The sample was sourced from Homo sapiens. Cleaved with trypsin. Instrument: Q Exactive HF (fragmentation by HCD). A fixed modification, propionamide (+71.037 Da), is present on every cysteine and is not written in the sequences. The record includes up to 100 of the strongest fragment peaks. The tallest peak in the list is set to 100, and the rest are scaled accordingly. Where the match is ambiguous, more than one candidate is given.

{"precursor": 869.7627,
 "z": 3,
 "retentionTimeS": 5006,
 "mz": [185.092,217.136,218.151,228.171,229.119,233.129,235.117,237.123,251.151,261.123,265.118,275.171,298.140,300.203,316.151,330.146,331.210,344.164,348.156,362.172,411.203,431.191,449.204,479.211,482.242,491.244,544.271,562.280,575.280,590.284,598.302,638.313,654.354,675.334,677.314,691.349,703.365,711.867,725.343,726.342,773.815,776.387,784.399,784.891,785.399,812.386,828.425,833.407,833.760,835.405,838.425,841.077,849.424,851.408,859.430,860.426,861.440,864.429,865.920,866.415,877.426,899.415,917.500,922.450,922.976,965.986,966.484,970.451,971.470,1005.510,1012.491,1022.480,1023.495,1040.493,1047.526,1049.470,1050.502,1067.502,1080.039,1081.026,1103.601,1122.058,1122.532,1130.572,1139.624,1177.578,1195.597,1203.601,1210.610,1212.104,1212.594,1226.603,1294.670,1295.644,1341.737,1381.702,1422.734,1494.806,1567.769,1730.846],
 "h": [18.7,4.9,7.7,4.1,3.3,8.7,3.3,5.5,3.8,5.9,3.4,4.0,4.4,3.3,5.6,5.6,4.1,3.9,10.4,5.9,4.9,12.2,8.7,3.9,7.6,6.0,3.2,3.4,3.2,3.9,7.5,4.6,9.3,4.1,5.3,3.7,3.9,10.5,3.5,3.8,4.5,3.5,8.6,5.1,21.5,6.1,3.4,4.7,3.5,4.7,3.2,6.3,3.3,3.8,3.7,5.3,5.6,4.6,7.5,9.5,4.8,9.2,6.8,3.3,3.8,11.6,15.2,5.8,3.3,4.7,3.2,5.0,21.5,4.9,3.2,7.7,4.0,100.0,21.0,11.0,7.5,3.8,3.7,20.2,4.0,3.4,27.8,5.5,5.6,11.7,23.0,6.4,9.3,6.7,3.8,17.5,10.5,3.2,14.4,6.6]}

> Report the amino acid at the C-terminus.
Lysine, written K.

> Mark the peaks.
b_2 at 185.092; y_2 at 218.151; internal-VK at 228.171; internal-LD at 229.119; internal-PY-CO at 233.129; y_5-H2O 2+ at 237.123; internal-PY at 261.123; internal-YT at 265.118; internal-LDS-H2O at 298.140; internal-LDS at 316.151; b_3-H2O at 330.146; b_3 at 348.156; internal-PYT at 362.172; b_4-H2O at 431.191; b_4 at 449.204; internal-DSLY at 479.211; y_5 at 491.244; b_5-H2O at 544.271; b_5 at 562.280; internal-PYTLD at 590.284; y_12 2+ at 598.302; y_6 at 638.313; b_6 at 677.314; y_14 2+ at 691.349; y_7 at 725.343; y_15 2+ at 784.399; y_8 at 812.386; b_8-H2O at 859.430; y_16 2+ at 865.920; y_16 2+ isotope at 866.415; b_8 at 877.426; y_9 at 899.415; y_17 2+ at 922.450; y_18 2+ at 965.986; y_18 2+ isotope at 966.484; y_10 at 970.451; b_9-H2O at 1022.480; y_19 2+ at 1023.495; b_9 at 1040.493; b_19-NH3 2+ at 1050.502; y_11 at 1067.502; y_20 2+ at 1080.039; b_21-H2O 2+ at 1122.058; b_21-NH3 2+ at 1122.532; y_21 2+ at 1130.572; y_12-H2O at 1177.578; y_12 at 1195.597; y_22-NH3 2+ at 1203.601; y_22 2+ at 1212.104; y_13 at 1294.670; y_14 at 1381.702; y_15 at 1567.769; y_16 at 1730.846

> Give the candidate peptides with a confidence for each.
SPYTLDSLYWSVKPASSSFGSEAK (prob. 0.99)

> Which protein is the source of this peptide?
Ribosomal biogenesis protein LAS1L (LAS1L, Q9Y4W2), residues 528 to 551.

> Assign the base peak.
The annotation at m/z 1067.502 is y_11, which stands for the last 11 residues (PASSSFGSEAK), charge 1+.

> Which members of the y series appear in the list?
y2, y5, y6, y7, y8, y9, y10, y11, y12, y13, y14, y15, y16, y17, y18, y19, y20, y21 and y22.